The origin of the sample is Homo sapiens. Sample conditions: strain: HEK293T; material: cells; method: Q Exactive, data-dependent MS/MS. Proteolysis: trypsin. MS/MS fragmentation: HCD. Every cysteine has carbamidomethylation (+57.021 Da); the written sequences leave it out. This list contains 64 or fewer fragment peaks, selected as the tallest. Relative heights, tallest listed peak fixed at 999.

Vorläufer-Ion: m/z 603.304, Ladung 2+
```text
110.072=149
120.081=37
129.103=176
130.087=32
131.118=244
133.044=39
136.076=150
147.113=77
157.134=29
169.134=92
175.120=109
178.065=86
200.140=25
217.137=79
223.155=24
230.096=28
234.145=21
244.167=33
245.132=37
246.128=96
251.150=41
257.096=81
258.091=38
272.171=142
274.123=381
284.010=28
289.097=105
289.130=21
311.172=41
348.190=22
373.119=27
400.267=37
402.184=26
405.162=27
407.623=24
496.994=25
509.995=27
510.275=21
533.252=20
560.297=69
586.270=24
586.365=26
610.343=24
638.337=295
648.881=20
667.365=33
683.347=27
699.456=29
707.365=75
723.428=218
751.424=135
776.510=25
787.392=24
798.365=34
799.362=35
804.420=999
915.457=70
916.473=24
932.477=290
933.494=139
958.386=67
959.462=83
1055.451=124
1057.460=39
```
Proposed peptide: LCQPFCKPR
How sure: 90%
Other possibilities: none found
Chemical formula: C52H84N16O13S2
Monoisotopic mass: 1204.5845 Da
Share of listed intensity explained: 45%
Bond coverage: 7 of 8
Protein's organism: Homo sapiens
Neutral mass: 1204.593 Da
Order taken from the database: L1-C2
Interpreted peaks:
```text
110.072=149 (?)
120.081=37 (imm(F))
129.103=176 (?)
130.087=32 (?)
131.118=244 (?)
133.044=39 (imm(C(cam)))
136.076=150 (?)
147.113=77 (?)
157.134=29 (?)
169.134=92 (?)
175.120=109 (y1+)
178.065=86 (?)
200.140=25 (?)
217.137=79 (?)
223.155=24 (?)
230.096=28 (?)
234.145=21 (?)
244.167=33 (?)
245.132=37 (?)
246.128=96 (a2+)
251.150=41 (?)
257.096=81 (?)
258.091=38 (?)
272.171=142 (y2+)
274.123=381 (b2+)
284.010=28 (?)
289.097=105 (internal CQ)
289.130=21 (?)
311.172=41 (?)
348.190=22 (?)
373.119=27 (?)
400.267=37 (y3+)
402.184=26 (b3+)
405.162=27 (internal PFC)
407.623=24 (?)
496.994=25 (?)
509.995=27 (?)
510.275=21 (?)
533.252=20 (internal PFCK)
560.297=69 (y4+)
586.270=24 (?)
586.365=26 (?)
610.343=24 (?)
638.337=295 (?)
648.881=20 (?)
667.365=33 (?)
683.347=27 (?)
699.456=29 (?)
707.365=75 (y5+)
723.428=218 (?)
751.424=135 (?)
776.510=25 (?)
787.392=24 (y6-NH3+)
798.365=34 (?)
799.362=35 (?)
804.420=999 (y6+)
915.457=70 (y7-NH3+)
916.473=24 (?)
932.477=290 (y7+)
933.494=139 (?)
958.386=67 (?)
959.462=83 (?)
1055.451=124 (?)
1057.460=39 (?)
```